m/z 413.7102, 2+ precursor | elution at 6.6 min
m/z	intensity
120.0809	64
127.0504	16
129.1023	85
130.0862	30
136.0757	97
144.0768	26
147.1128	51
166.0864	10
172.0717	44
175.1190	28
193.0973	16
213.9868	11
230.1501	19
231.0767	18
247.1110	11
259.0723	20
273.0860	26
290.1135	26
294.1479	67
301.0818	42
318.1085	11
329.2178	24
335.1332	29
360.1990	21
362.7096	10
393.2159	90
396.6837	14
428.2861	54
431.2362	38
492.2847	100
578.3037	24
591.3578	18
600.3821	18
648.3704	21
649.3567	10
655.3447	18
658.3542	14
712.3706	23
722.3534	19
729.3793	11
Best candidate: NGYVVM[Oxidation]K 0.99
Chemical formula: C36H59N9O11S; Cleavages seen: 6 of 6; Order not shown by the fragments: none
Fragment matches: 147.1128: y1, 294.1479: y2, 393.2159: y3, 492.2847: y4, 655.3447: y5, 712.3706: y6, 172.0717: b2, 335.1332: b3, 129.1023: y1-18, 130.0862: y1-17, 230.1501: y2-64, 329.2178: y3-64, 428.2861: y4-64, 648.3704: y6-64, 318.1085: b3-17, 144.0768: a2, 247.1110: int VM[Oxidation], 136.0757: Y immonium

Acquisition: The enzyme used for digestion was trypsin. Method used for fragmentation: HCD.